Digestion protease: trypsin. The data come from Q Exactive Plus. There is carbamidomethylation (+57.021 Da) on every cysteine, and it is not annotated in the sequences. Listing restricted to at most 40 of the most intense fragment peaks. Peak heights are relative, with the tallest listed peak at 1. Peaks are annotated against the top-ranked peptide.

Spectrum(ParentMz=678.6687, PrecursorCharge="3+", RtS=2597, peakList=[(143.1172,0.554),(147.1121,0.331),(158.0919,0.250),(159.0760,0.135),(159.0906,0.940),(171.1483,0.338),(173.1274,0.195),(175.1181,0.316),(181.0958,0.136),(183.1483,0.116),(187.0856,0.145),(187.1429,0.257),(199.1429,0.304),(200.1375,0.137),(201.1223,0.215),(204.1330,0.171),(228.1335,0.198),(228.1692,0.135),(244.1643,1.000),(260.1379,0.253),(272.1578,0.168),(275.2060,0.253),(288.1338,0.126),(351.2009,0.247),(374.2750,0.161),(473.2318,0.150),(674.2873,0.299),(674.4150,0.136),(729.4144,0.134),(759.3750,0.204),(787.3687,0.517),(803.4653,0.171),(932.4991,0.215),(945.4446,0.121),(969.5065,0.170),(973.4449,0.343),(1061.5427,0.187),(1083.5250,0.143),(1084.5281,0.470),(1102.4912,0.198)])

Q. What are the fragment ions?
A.
y1 +K: 147.1121
y2 +K: 275.2060
y3 +V: 374.2750
y6 +NSV: 674.4150
y7 +E: 803.4653
y8 +E: 932.4991
y9 +E: 1061.5427
b2 +TW: 288.1338
b5 +DRD: 674.2873
b6 +L: 787.3687
b7 +W: 973.4449
b8 +E: 1102.4912
a2: 260.1379
a6: 759.3750
immonium W: 159.0906

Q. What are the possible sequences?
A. TWDRDLWEEENSVVKK (99%)

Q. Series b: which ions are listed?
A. b2, b5, b6, b7 and b8.

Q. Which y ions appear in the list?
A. y1, y2, y3, y6, y7, y8 and y9.

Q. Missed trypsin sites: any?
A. Yes; the enzyme missed 2, after R4 and K15.

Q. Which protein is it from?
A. Thioredoxin domain-containing protein (PTTT1_LOCUS42980, A0A8J9TVJ6), residues 7 to 22.